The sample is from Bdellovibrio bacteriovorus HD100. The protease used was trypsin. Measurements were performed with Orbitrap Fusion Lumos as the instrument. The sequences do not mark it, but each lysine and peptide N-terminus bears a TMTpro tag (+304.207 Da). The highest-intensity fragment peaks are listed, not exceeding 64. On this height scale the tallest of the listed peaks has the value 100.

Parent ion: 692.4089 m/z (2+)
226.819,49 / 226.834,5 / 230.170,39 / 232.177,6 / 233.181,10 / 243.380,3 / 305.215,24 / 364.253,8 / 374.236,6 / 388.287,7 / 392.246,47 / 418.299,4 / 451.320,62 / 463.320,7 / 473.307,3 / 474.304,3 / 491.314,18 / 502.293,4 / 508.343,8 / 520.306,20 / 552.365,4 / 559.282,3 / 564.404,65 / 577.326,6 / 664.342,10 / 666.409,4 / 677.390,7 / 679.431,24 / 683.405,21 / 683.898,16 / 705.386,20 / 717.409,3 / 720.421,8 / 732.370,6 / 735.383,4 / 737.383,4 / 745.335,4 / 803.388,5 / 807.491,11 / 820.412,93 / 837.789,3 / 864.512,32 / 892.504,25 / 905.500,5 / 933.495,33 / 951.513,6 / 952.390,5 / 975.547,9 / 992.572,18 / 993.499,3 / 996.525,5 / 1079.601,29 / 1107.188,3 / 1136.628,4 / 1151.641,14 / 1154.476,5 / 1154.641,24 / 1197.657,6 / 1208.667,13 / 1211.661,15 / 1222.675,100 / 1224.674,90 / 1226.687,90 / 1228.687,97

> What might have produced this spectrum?
- SQGQDLK [very strong, 99%]

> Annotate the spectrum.
| m/z | ion |
|---|---|
| 820.412 | b_5+ |
| 564.404 | y_2+ |
| 451.320 | y_1+ |
| 392.246 | b_1+ |
| 933.495 | b_6+ |
| 864.512 | y_5+ |
| 679.431 | y_3+ |
| 305.215 | intact tag |
| 683.405 | p-H2O++ |
| 520.306 | b_2+ |
| 705.386 | b_4+ |
| 992.572 | y_6+ |
| 683.898 | p-NH3++ |
| 807.491 | y_4+ |
| 975.547 | y_6-NH3+ |
| 364.253 | a_1+ |
| 677.390 | a_4+ |
| 577.326 | b_3+ |
| 803.388 | b_5-NH3+ |
| 905.500 | a_6+ |
| 502.293 | b_2-H2O+ |